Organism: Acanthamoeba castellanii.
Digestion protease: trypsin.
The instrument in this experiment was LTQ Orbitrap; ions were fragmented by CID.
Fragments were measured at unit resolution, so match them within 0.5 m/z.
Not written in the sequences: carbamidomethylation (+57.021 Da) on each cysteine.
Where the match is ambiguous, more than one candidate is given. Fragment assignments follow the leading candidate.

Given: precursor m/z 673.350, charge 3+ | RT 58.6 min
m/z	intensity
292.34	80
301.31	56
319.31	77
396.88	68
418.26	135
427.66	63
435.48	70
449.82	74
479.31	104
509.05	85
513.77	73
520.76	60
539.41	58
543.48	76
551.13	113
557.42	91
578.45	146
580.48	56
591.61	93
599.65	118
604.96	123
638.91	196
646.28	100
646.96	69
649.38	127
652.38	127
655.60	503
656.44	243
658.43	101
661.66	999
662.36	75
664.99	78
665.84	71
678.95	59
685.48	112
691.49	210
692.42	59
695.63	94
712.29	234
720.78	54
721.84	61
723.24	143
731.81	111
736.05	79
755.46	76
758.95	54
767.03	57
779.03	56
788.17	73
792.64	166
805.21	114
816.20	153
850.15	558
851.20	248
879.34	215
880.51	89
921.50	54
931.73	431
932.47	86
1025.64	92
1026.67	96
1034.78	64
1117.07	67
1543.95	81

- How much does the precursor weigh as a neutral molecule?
  2017.028 Da = 3 × (m/z − 1.00728).

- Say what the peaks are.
  319.31 is y3 +GSR | 418.26 is y4 +V | 578.45 is y5 +C | 691.49 is y6 +L | 792.64 is y7 +T | 396.88 is y7^2 | 731.81 is y13^2 | 788.17 is y14^2 +L | 557.42 is b6 | 685.48 is b7 +Q | 1025.64 is b10 +QLV | 850.15 is b16^2 | 301.31 is y3-H2O | 658.43 is y12-H2O^2 | 779.03 is y14-H2O^2 | 539.41 is b6-H2O | 604.96 is b12-H2O^2 | 655.60 is b13-H2O^2 | 712.29 is b14-H2O^2 | 692.42 is y6 13C

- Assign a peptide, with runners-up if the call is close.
  - AATEALQQLVNSTLCVGSR (confidence 99%)

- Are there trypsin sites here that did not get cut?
  Zero.

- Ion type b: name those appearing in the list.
  b6, b7, b10 and b16.